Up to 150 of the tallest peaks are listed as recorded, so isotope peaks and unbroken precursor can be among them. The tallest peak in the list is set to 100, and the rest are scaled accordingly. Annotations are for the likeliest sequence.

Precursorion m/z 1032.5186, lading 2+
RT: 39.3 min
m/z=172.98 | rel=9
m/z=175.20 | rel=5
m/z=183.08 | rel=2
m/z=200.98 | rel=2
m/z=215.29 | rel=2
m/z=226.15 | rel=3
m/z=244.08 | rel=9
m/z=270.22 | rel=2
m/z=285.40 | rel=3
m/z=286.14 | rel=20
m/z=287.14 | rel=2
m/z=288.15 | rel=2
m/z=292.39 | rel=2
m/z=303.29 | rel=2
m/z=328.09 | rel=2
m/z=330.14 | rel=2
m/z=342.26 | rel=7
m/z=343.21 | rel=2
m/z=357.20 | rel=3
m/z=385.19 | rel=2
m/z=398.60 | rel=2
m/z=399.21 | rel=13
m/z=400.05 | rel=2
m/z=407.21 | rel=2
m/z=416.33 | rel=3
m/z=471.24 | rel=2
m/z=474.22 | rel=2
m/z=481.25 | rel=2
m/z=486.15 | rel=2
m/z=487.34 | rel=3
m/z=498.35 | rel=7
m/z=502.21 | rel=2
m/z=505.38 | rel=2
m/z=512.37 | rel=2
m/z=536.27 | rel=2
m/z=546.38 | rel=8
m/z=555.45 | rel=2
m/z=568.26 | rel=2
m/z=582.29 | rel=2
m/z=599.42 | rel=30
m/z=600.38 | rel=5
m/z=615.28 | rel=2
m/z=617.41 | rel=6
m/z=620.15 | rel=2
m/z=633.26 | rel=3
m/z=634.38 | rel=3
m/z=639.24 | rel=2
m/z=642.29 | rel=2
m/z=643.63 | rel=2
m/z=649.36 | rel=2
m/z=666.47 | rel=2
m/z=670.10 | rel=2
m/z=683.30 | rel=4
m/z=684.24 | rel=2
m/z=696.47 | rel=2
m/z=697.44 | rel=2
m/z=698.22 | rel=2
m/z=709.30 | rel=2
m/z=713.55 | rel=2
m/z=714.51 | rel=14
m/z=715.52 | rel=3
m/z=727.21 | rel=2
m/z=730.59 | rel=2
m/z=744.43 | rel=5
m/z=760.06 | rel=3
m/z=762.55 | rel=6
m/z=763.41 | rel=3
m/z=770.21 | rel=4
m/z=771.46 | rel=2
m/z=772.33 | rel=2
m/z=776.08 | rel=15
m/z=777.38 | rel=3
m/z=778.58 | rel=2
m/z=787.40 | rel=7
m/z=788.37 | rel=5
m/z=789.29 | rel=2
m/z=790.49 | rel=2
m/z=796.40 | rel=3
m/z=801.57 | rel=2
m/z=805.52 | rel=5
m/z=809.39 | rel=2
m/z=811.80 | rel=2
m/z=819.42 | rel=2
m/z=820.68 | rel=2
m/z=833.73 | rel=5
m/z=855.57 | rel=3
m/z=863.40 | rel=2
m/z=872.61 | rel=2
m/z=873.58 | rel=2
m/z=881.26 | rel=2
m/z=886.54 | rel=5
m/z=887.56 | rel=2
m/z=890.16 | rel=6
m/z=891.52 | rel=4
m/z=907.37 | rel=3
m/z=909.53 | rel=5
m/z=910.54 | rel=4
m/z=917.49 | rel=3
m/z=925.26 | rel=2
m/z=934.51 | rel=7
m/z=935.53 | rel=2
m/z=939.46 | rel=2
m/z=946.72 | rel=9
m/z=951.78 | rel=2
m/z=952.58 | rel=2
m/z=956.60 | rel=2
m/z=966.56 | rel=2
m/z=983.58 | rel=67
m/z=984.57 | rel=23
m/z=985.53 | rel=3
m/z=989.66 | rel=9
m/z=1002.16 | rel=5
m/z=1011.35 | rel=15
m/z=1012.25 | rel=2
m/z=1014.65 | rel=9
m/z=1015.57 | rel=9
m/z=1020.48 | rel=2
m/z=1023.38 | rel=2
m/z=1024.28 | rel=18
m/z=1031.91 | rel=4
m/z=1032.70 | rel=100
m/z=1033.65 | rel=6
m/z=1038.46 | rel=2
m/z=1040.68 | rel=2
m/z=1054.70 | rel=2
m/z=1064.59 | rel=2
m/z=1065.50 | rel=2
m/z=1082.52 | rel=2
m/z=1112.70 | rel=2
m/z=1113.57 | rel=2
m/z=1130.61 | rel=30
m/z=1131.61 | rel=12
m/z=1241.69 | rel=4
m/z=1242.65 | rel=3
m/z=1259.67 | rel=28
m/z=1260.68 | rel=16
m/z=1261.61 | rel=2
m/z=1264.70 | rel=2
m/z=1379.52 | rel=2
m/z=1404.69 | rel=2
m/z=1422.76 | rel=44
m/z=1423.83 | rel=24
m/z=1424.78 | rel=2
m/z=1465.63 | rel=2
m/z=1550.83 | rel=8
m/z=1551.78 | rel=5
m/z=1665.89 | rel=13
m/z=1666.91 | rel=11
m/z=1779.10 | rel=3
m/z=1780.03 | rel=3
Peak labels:
175.20  y1
498.35  y4
599.42  y5
714.51  y6
886.54  y8
983.58  y9
1130.61  y10
1259.67  y11
1422.76  y12
1550.83  y13
776.08  y13^2
1665.89  y14
890.16  y15^2
946.72  y16^2
172.98  b1
286.14  b2
399.21  b3
642.29  b5
805.52  b6
934.51  b7
1465.63  b12
270.22  y2-H2O
696.47  y6-H2O
697.44  y6-NH3
966.56  y9-NH3
1112.70  y10-H2O
1241.69  y11-H2O
1404.69  y12-H2O
787.40  b6-H2O
917.49  b7-NH3
1064.59  b8-NH3
777.38  a6
400.05  b3 13C
600.38  y5 13C
715.52  y6 13C
887.56  y8 13C
935.53  b7 13C
984.57  y9 13C
1131.61  y10 13C
1260.68  y11 13C
1423.83  y12 13C
1551.78  y13 13C
1666.91  y14 13C
Putative IDs:
1. [+43.0058]-ELLDKYEFPGDDTPIIR: high
Mods: carbamylation on the N-terminus | Formula: C93H142N22O31 | Matched intensity: 52% | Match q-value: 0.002 | Neutral mass: 2063.023 Da | Order taken from the database: G10-D11, P14-I16

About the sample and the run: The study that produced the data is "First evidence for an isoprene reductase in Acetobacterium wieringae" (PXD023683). The sample was digested using trypsin. Fragmentation: HCD; instrument: Orbitrap Fusion Lumos. The fragment scans are low resolution (about ±0.5 m/z).